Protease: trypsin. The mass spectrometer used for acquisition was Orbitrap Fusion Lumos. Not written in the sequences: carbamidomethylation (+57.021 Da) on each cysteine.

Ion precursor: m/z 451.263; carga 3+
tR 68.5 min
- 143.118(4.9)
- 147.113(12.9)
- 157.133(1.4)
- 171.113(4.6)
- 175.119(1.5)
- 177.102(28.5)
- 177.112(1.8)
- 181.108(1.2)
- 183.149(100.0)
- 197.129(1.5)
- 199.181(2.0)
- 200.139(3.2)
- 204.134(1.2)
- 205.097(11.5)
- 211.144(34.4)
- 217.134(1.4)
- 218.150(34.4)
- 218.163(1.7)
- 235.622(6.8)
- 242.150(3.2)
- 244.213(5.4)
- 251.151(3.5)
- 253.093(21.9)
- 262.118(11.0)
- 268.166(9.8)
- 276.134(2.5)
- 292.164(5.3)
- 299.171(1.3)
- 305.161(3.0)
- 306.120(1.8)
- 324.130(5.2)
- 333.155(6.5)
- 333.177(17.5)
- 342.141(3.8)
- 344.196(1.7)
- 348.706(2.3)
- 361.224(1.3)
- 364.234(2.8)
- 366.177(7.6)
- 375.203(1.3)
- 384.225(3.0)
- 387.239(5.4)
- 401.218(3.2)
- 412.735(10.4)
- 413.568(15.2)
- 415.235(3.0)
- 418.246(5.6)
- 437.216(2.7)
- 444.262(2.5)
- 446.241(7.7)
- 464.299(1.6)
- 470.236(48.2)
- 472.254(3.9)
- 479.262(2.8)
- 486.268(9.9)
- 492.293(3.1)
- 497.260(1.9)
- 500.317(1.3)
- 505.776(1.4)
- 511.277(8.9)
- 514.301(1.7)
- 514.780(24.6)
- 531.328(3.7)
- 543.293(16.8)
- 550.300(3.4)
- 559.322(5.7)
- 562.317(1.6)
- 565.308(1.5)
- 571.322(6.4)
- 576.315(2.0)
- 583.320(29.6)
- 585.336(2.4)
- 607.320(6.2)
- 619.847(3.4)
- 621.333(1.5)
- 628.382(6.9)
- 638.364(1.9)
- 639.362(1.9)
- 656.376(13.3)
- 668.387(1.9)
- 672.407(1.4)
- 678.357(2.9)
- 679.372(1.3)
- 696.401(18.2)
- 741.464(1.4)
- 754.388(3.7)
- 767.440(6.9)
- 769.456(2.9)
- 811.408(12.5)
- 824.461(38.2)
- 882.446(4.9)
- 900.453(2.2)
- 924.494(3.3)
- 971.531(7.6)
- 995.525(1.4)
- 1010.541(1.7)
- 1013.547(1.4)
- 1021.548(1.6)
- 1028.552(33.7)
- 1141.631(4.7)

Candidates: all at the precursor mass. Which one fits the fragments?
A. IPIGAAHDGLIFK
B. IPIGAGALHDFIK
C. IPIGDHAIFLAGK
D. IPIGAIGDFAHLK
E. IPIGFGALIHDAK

E
Matched b and y ions by option: 11 for A, 10 for B, 11 for C, 9 for D and 24 for E.

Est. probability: 99%
Peak assignments: 143.12 [internal-IG-CO], 147.11 [y1], 171.11 [internal-IG], 177.10 [internal-GF-CO], 183.15 [a2], 200.14 [y2-H2O], 205.10 [internal-GF], 211.14 [b2], 218.15 [y2], 235.62 [y4 2+], 242.15 [internal-GAL], 251.15 [internal-IH], 253.09 [internal-HD], 262.12 [internal-GFG], 268.17 [internal-PIG], 276.13 [internal-FGA], 292.16 [y5 2+], 324.13 [internal-HDA], 333.16 [internal-GFGA], 333.18 [y3], 348.71 [y6 2+], 364.23 [internal-LIH], 366.18 [internal-IHD], 375.20 [internal-IGFG], 384.23 [y7 2+], 412.74 [y8 2+], 413.57 [y12 3+], 415.24 [internal-PIGF], 437.22 [internal-IHDA], 470.24 [y4], 472.25 [internal-PIGFG], 479.26 [internal-LIHD], 486.27 [y9 2+], 505.78 [y10-H2O 2+], 514.78 [y10 2+], 543.29 [internal-PIGFGA], 562.32 [y11-H2O 2+], 565.31 [y5-H2O], 571.32 [y11 2+], 583.32 [y5], 585.34 [b6], 619.85 [y12 2+], 628.38 [a7], 638.36 [b7-H2O], 656.38 [b7], 679.37 [y6-NH3], 696.40 [y6], 741.46 [a8], 767.44 [y7], 769.46 [b8], 824.46 [y8], 971.53 [y9], 1010.54 [y10-H2O], 1028.55 [y10], 1141.63 [y11]